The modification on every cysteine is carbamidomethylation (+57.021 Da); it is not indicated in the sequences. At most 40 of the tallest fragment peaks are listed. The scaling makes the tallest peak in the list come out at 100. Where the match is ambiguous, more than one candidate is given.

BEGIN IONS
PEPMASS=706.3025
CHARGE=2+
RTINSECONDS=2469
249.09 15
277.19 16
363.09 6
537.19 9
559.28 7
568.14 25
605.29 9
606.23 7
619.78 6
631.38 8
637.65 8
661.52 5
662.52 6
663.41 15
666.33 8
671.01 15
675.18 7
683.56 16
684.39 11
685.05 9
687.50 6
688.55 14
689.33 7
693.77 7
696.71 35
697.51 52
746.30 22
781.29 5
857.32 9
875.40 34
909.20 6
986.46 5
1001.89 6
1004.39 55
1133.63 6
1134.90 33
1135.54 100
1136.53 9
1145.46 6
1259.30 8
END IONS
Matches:
1. YLMEEDEDAYK[+6.0201], 99%
Error: -3.7 ppm; Share of listed intensity explained: 61%; Backbone bonds with an ion: 6 of 10; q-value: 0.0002; Species: Mus musculus; Order taken from the database: Y1-L2, E7-Y10
Labelled peaks: a2 at 249.09, b2 at 277.19, b4 at 537.19, y9-H2O(2+) at 559.28, y9(2+) at 568.14, y5 at 631.38, b5 at 666.33, p-H2O(2+) at 697.51, y6 at 746.30, b6 at 781.29, y7-H2O at 857.32, y7 at 875.40, y8-H2O at 986.46, y8 at 1004.39, y9 at 1135.54, y9+i at 1136.53, b10 at 1259.30

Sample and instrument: The origin of the sample is Mus musculus. Sample conditions: strain: TtT/GF; material: cultured cells; silac mix: vehicle (light) and TGFβ (heavy); fraction: fraction 3. Protease used: trypsin. Acquired on LTQ Orbitrap. Expect fragment mass errors of up to 0.5 m/z.